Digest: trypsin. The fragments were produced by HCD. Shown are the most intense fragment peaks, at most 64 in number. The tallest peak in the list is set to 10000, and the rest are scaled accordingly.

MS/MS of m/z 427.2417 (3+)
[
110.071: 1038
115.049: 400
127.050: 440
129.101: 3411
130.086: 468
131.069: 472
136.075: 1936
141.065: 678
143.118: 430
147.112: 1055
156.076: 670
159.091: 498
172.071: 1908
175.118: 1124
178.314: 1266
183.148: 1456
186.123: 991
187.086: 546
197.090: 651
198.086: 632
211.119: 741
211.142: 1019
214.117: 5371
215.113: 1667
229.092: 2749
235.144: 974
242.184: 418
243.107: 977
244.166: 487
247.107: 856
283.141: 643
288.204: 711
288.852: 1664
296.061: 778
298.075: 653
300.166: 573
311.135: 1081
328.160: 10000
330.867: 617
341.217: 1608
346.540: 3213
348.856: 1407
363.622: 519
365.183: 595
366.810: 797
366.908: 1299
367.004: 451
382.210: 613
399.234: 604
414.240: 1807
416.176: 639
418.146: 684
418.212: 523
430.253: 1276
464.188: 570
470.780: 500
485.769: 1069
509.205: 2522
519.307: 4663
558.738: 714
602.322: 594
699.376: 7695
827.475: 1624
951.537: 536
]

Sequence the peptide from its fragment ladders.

At charge 3+, a precursor m/z of 427.2417 gives a neutral mass of 1278.703 Da.

y ions read from the C-terminal end; the starting point is water plus a proton (19.018):
y1 175.118: +156.100 = R
y2 288.204: +113.086 = L/I
y? 602.322: +314.118 = a gap consistent with Q + W
y? 699.376: +97.054 = P
y? 827.475: +128.099 = K
Subtracting the last y ion from MH+: 452.24 = an unread stretch

For the b series, read from the N-terminus and start from a proton (1.007):
b? 115.049: +114.042 = perhaps N, or G + G
b? 172.071: +57.022 = G
b? 243.107: +71.036 = A

Given the precursor mass, the b ion at 243.107 and the y ion at 827.475 break bonds that are 210.14 apart: a gap consistent with L/I + P

Result: [gap 114.042]GA[gap 210.14]KP[gap 314.118]LR, incomplete where a mass is shown. L stands for leucine or isoleucine, which have the same mass.

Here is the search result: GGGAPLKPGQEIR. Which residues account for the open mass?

GG accounts for the 114.042 gap (calc. 114.043).
PL accounts for the 210.14 gap (calc. 210.137).
GQE accounts for the 314.118 gap (calc. 314.123).
The whole peptide comes to 1278.704 Da, against 1278.703 measured.

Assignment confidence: 99%
Identified fragments: 175.118: y1, 288.204: y2, 602.322: y5, 699.376: y6, 827.475: y7, 414.240: y7²⁺, 470.780: y8²⁺, 519.307: y9²⁺, 115.049: b2, 172.071: b3, 243.107: b4, 399.234: y3-H2O, 215.113: a4, 283.141: int(PGQ)